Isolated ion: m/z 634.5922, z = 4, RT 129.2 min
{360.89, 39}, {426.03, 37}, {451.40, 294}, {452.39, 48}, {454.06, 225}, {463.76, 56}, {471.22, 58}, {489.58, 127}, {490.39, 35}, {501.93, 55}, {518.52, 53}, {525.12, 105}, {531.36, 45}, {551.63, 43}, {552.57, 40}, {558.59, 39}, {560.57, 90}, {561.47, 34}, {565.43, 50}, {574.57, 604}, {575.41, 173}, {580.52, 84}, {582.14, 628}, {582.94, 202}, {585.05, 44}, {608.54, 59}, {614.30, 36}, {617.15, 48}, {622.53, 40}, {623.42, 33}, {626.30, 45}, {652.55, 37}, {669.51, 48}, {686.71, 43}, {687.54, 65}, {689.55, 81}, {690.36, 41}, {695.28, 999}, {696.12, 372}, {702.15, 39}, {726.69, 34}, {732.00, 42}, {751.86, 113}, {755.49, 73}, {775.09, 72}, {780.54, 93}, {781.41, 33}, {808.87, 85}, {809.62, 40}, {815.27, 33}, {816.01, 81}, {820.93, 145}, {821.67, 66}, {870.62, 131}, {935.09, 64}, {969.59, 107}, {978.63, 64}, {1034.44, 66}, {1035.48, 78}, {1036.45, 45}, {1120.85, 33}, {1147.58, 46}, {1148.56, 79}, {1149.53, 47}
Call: TIQQC(+57.02)C(+57.02)ENILLNAAWLK(+304.21)R
Match confidence: 99%
Elemental formula: C104[13C]7H184N30[15N]2O31S2
Calculated monoisotopic mass: 2534.3422 Da
Error: -1.0 ppm
Backbone bonds with an ion: 7 of 17
Protein: Puromycin-sensitive aminopeptidase (NPEPPS, P55786)
Position in protein: 883-900
Species: Homo sapiens
Precursor neutral mass: 2534.340 Da
Order not fixed by the main ion series: T1-Q4, C5-E7, A14-R18
Marked peaks: {"454.06": "y4^2 or b4-17", "471.22": "b4", "489.58": "y5^2", "525.12": "y6^2", "574.57": "b9^2", "582.14": "y7^2", "614.30": "b5-17", "695.28": "y9^2", "751.86": "y10^2", "808.87": "y11^2", "1034.44": "b8", "1147.58": "b9"}

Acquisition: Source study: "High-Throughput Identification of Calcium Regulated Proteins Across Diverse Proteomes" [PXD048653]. The origin of the sample is Homo sapiens. The sample: strain: HEK293T; material: cell lysate, soluble fraction after heating; treatment: thermal gradient 42-62 °C (PISA); fraction: 2. The protease used was trypsin. Instrument: Orbitrap Eclipse, CID. Fragment m/z values are accurate only to about 0.5.